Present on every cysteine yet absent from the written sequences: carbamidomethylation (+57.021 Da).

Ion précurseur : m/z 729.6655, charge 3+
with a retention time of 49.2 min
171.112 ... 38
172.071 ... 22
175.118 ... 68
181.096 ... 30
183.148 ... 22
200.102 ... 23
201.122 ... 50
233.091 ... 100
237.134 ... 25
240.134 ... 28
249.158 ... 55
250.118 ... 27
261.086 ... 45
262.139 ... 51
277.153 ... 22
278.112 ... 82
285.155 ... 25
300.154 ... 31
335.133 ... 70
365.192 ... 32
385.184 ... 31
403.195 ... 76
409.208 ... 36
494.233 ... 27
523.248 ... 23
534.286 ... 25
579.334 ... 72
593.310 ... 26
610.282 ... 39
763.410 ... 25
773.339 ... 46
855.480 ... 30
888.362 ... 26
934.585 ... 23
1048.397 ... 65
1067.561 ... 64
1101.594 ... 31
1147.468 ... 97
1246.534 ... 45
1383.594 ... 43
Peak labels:
  262.139 y2 +DK
  409.208 y3 +F
  523.248 y4 +N
  610.282 y5 +S
  773.339 y6 +Y
  888.362 y7 +D
  1048.397 y8 +C
  1147.468 y9 +V
  1246.534 y10 +V
  1383.594 y11 +H
  278.112 b2 +YN
  335.133 b3 +G
  261.086 b2-NH3
  250.118 a2
  171.112 int GI
  172.071 int NG
  237.134 int HV
  285.155 int NGI
  300.154 int GIE
  365.192 int VQH
  494.233 int EVQH
Likeliest peptide: YNGIEVQHVVCDYSNFDK, near certain, 99%
PTMs: only the fixed ones; Molecular formula: C96H139N25O32S; Explained intensity: 53%; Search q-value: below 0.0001; Precursor neutral mass: 2185.975 Da; Order not shown by the fragments: Y1-N2, I4-Q7, D17-K18

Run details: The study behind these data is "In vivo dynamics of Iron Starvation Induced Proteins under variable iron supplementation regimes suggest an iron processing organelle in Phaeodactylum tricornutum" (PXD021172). Sample origin: Phaeodactylum tricornutum. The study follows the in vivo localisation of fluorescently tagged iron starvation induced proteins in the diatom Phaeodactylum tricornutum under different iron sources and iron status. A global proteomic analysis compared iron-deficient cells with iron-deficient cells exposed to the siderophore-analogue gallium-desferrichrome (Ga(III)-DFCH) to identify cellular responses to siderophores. Sample details: material: cells. Proteolytic enzyme: trypsin. The instrument used was Q Exactive Plus.